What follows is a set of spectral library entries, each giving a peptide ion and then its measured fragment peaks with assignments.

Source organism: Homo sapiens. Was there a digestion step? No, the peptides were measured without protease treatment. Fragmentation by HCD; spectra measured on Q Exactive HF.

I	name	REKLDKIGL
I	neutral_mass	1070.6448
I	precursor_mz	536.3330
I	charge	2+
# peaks
299.063 100
442.273 87 = b7++
129.103 49
86.097 43 = L/I immonium
433.268 40 = b7-H2O++
385.731 37 = b6++
428.276 32
415.038 30
84.082 27 = K-NH3 immonium
470.784 24 = b8++
143.118 21
167.056 21
479.790 20
642.359 18 = b5+
770.455 17 = b6+
281.052 17
359.030 13
149.045 12
189.124 12 = y2+
171.113 12 = y2-H2O+
527.329 10 = b4+
344.977 10
159.092 10
110.072 9
120.081 8
239.096 7
527.822 7 = p-NH3++
223.064 7
132.102 7 = y1+
419.762 7
219.135 5
302.209 5 = y3+
102.056 4 = E immonium
503.111 4
376.725 4 = b6-H2O++
84.045 4 = E-H2O immonium
221.085 4
424.755 3
659.386 3
226.119 3
456.788 3
414.244 3 = b3+
755.446 3
91.058 3
244.129 3
513.329 3
118.087 3
430.304 3 = y4+
883.537 3 = b7+
157.109 2
424.262 2
855.541 2 = a7+
625.332 2 = b5-NH3+
136.076 2
112.088 2 = R-NH3 immonium
173.129 2
624.349 2 = b5-H2O+
101.072 2
377.219 2 = b6-NH3++
157.134 2
302.098 2
201.124 2
226.156 2
341.020 2
207.150 2
203.104 2
115.087 2
462.272 2 = b8-NH3++
267.110 2
604.340 2
419.270 2
260.198 2
286.152 2 = b2+
499.337 2 = a4+
355.715 2
545.334 2 = y5+
450.733 2
434.263 2
141.103 2
426.722 2
200.140 2
240.135 2
101.108 1 = K immonium
141.066 1
753.427 1 = b6-NH3+
699.382 1
231.125 1
129.097 1
185.166 1
227.103 1
714.379 1
159.077 1
173.093 1
134.080 1
682.337 1
84.084 1
558.327 1
183.150 1
243.135 1
106.051 1
ID confidence: 99%

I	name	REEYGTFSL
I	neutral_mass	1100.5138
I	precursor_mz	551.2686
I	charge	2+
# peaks
86.097 100 = L/I immonium
120.081 85 = F immonium
219.135 56 = y2+
132.102 53 = y1+
736.328 28 = b6+
129.103 22
855.400 21 = a7+
883.398 21 = b7+
173.129 18
718.318 17 = b6-H2O+
136.076 16 = Y immonium
212.861 15
84.045 14 = E-H2O immonium
470.722 12
101.072 12
102.056 12 = E immonium
635.280 11 = b5+
84.082 11
110.072 10
235.109 10 = internal-FS
243.135 10
215.140 10
157.134 9
201.124 9 = y2-H2O+
419.200 8
708.332 8 = a6+
173.093 8
952.419 7 = b8-H2O+
207.113 6 = internal-FS-CO
197.129 6
415.195 6 = b3+
692.302 6
523.250 6
970.431 5 = b8+
942.432 5 = a8+
143.118 5
229.119 5
183.113 5
228.135 5
185.129 4
578.257 4 = b4+
841.448 4
240.097 4
345.664 4
221.128 4
201.088 4
171.113 4
187.072 4
242.151 4
348.193 4 = y3-H2O+
359.662 4 = b6-H2O++
811.374 4
159.077 4 = internal-GT
118.087 4
519.258 3
155.119 3
839.369 3
129.066 3
392.677 3
155.082 3
414.160 3
302.103 3
229.155 3
249.098 3
112.088 3 = R-NH3 immonium
286.153 3 = b2+
411.184 3
87.056 3
115.087 3
225.124 3
466.703 3
184.121 3
199.181 3
252.135 2
169.134 2
157.109 2
462.671 2
267.110 2
625.295 2
707.241 2
239.096 2
371.193 2
240.135 2
413.660 2
195.114 2
260.198 2
738.383 2
189.124 2
405.156 2
156.127 2
200.140 2
641.366 2
471.675 2
141.103 2
299.062 2
184.074 2
712.398 2
142.111 2
130.050 2
141.067 2 = internal-GT-H2O
ID confidence: 99%

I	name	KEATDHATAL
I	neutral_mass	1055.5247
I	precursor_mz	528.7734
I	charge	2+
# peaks
129.103 100
84.082 67 = K-NH3 immonium
418.700 18 = b8-H2O++
341.663 17 = b6++
86.097 16 = L/I immonium
427.706 13 = b8++
173.093 13
377.181 13 = b7++
110.072 11 = H immonium
226.156 10
454.218 10 = b9-H2O++
203.140 8 = y2+
463.224 8 = b9++
410.187 8
84.045 8 = E-H2O immonium
132.102 7 = y1+
240.135 7 = b2-H2O+
333.148 7 = b6-NH3++
204.049 6
212.692 6
74.061 5 = T immonium
368.668 5 = b7-NH3++
545.259 4 = b5+
212.679 4
102.056 4 = E immonium
682.318 4 = b6+
101.108 4 = a1+
753.354 4 = b7+
440.221 4
145.098 3
799.397 3 = y8+
200.140 3
327.665 3
519.766 3 = p-H2O++
597.265 3
226.119 3
169.098 3
141.103 3
520.262 3 = p-NH3++
496.217 3
405.693 3
928.440 3 = y9+
115.087 3
143.119 3
910.430 3 = y9-H2O+
136.076 3
258.145 2 = b2+
130.050 2
87.056 2
101.072 2
579.255 2
182.082 2
199.109 2
155.118 2
197.129 2
650.294 2
441.744 2
304.188 2 = y3+
191.104 2
227.103 2
779.333 2
512.284 2 = y5+
241.119 2 = b2-NH3+
797.348 2
213.124 2
155.082 2
363.184 2
449.228 2
129.021 2
441.211 2
84.039 2
625.261 2
302.116 2
302.096 2
130.087 2
554.225 2
323.208 2
511.255 2
99.093 2
209.104 2
425.179 2 = internal-ATDH
500.288 2
127.087 2
445.706 1
836.391 1 = b8-H2O+
139.087 1
725.359 1 = a7+
217.083 1
127.040 1
472.226 1
283.129 1
925.433 1 = b9+
726.307 1
181.098 1
218.151 1
668.304 1
214.054 1
503.240 1
854.400 1 = b8+
354.670 1
ID confidence: 99%

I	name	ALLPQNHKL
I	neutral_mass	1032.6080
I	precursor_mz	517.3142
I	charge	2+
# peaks
86.097 100 = L/I immonium
185.129 43 = b2+
736.413 26 = y6+
157.134 26 = a2+
368.710 23 = y6++
173.129 21
604.286 20
452.221 17
129.103 16
229.119 12
110.072 11 = H immonium
84.082 10 = K-NH3 immonium
132.102 10 = y1+
394.707 10
246.146 9
359.189 9
72.082 8
187.108 8
352.162 7
451.729 7
345.191 7
201.124 7
576.291 6
605.326 6
717.371 6
87.056 6 = N immonium
186.088 6
303.163 5
425.252 5 = y7++
467.227 5
903.437 5
212.093 5
477.222 5 = internal-PQNH
302.647 4
338.184 4
788.407 4
351.670 4
200.140 4
849.498 4 = y7+
588.291 4
267.109 4
102.056 4
294.649 3
136.076 3
266.163 3 = internal-HK
120.081 3
213.664 3
703.319 3
84.045 3 = Q-NH3 immonium
689.378 3
298.214 3 = b3+
408.705 3
173.093 3
201.088 3
404.168 3
254.151 3
511.302 3 = y4+
253.192 3
449.227 2
397.257 2 = y3+
260.197 2 = y2+
386.158 2
86.054 2
320.173 2
251.152 2
228.135 2
719.390 2 = y6-NH3+
226.120 2 = internal-PQ
86.143 2
417.218 2
408.190 2
300.156 2
74.061 2
833.425 2
429.220 2
718.401 2
380.199 2
312.168 2
259.130 2
252.110 2 = internal-NH
622.333 2 = y5-NH3+
380.710 2
199.181 2
288.650 2
340.163 2 = internal-PQN
101.072 2 = Q immonium
211.109 2
702.336 1
187.072 1
351.192 1
847.488 1
805.437 1
606.320 1
639.361 1 = y5+
360.197 1 = y6-NH3++
437.731 1
141.066 1
195.114 1
243.135 1
819.487 1
ID confidence: 99%

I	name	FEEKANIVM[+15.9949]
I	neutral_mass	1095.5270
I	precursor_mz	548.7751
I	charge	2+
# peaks
166.054 100 = y1+
120.082 52 = F immonium
86.097 37 = L/I immonium
129.103 33
84.082 27 = K-NH3 immonium
249.124 27 = a2+
265.123 21 = y2+
832.424 16 = b7+
277.119 16 = b2+
110.072 13
402.718 12
719.338 11 = b6+
102.092 10
102.056 9 = E immonium
132.103 9
149.027 7
201.124 7 = y2-CH4SO+
212.686 6
84.045 6 = E-H2O immonium
240.135 6 = internal-EK-H2O
136.076 6
243.135 5
299.173 5 = internal-ANI
138.056 5
231.099 5
820.427 4 = y7+
101.072 4
804.429 4 = a7+
931.491 4 = b8+
397.782 4
556.313 4
526.336 3
406.161 3 = b3+
242.151 3
587.286 3 = b5-H2O+
258.146 3 = internal-EK
173.130 3
228.136 3 = internal-NI
605.295 3 = b5+
627.386 3 = y6-CH4SO+
203.103 3
427.269 3 = internal-KANI
815.402 3 = b7-NH3+
87.056 3 = N immonium
186.091 3
498.335 3
398.242 3 = internal-ANIV
912.586 3
756.427 3 = y7-CH4SO+
516.300 2
184.170 2
516.775 2 = p-CH4SO++
219.135 2
197.129 2
538.299 2
616.272 2
226.156 2
155.082 2
521.276 2
143.082 2
118.087 2
530.852 2
154.051 2
212.673 2
122.082 2
215.140 2
528.318 2
818.411 2
655.381 2
394.205 2
127.087 2
334.729 2
754.448 2
183.150 2
202.054 2
112.088 2
115.087 2
199.108 2
202.108 2
357.216 2
258.109 2
302.102 2
88.040 2
173.093 2
765.392 2
182.049 2
219.081 2
198.059 2
293.081 2
104.054 2 = M immonium
130.050 2
157.134 2
175.120 2
213.088 2
637.370 2
241.083 2
123.118 2
226.119 1
539.285 1
327.204 1 = internal-NIV
ID confidence: 99%